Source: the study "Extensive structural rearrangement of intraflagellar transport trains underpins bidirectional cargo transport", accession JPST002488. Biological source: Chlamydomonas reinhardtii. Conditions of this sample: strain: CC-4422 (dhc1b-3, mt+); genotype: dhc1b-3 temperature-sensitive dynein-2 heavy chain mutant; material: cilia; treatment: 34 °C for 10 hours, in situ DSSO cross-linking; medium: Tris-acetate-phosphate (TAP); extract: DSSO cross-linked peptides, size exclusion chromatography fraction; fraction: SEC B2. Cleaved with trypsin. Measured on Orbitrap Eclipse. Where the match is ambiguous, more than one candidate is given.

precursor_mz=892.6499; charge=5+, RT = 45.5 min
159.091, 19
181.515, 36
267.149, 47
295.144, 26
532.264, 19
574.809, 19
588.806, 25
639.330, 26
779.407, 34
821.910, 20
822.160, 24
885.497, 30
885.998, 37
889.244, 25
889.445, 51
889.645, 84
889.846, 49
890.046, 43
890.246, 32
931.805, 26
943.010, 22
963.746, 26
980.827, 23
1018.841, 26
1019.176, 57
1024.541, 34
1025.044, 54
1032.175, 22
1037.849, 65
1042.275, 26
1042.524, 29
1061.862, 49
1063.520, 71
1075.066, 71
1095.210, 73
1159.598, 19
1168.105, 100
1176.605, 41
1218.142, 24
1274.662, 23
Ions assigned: 885.497: y17++, 943.010: y18++ +D, 1024.541: y19++ +Y, 1075.066: y20++ +T, 1168.105: y21++ +W, 1274.662: y23++ +NV, 931.805: y25+++ +NM, 980.827: y26+++ +F, 1018.841: y27+++ +N, 1037.849: y28+++ +G, 1095.210: y30+++ +TA, 295.144: b2 +FF, 1063.520: b9, 532.264: b9++, 1176.605: b10 +I, 588.806: b10++, 639.330: b11++ +T, 267.149: a2, 889.244: precursor-NH3^5, 159.091: imm(W), 885.998: y17++ 13C, 889.445: precursor-NH3^5 13C, 889.645: precursor-NH3^5 13C2, 889.846: precursor-NH3^5 13C3, 1019.176: y27+++ 13C, 1025.044: y19++ 13C
Putative peptide: FFNNSPDKLITAGNFNMNVWTYDAGNNKLRPTDATLGTLK [0.90]
Modified residues: none
Chemical formula: C199H304N54O61S
Monoisotopic mass: 4458.2067 Da
Error: +1.4 ppm
Matched intensity: 74%
Backbone bonds with an ion: 14 of 39
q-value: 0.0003
Order not fixed by the main ion series: N3-L9, N16-M17, N18-V19, A24-K40